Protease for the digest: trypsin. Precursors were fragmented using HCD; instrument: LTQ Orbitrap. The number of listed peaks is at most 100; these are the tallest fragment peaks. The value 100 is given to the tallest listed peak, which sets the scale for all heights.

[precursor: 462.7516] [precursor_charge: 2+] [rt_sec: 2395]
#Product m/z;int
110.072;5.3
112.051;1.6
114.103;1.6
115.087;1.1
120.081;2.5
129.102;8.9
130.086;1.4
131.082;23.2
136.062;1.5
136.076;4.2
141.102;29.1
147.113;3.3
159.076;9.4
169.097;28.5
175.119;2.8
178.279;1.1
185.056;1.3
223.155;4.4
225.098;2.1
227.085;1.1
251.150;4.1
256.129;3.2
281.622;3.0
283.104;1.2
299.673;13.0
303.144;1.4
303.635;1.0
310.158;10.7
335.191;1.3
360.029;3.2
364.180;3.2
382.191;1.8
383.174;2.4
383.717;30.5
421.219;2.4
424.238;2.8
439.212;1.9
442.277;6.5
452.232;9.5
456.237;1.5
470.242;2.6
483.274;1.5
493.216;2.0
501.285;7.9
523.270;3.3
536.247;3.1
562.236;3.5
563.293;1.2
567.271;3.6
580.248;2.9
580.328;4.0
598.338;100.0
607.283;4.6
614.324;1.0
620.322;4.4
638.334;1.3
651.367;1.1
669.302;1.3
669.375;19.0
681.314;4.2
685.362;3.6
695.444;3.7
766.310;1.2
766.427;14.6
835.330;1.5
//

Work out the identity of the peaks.
y1+ 147.11 | y2+ 501.29 | y3+ 598.34 | y4+ 669.38 | y4++ 335.19 | y5+ 766.43 | y5++ 383.72 | b2+ 159.08 | b3+ 256.13 | y1-H2O+ 129.10 | y1-NH3+ 130.09 | y2-H2O+ 483.27 | y3-H2O+ 580.33 | y4-H2O+ 651.37 | a2+ 131.08 | internal AP-CO 141.10 | internal AP 169.10 | internal PK(bio)-CO 424.24 | internal PK(bio) 452.23 | internal APK(bio) 523.27 | internal PAPK(bio) 620.32

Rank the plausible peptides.
SAPAPK(bio)K 90%

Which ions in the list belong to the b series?
b2 and b3.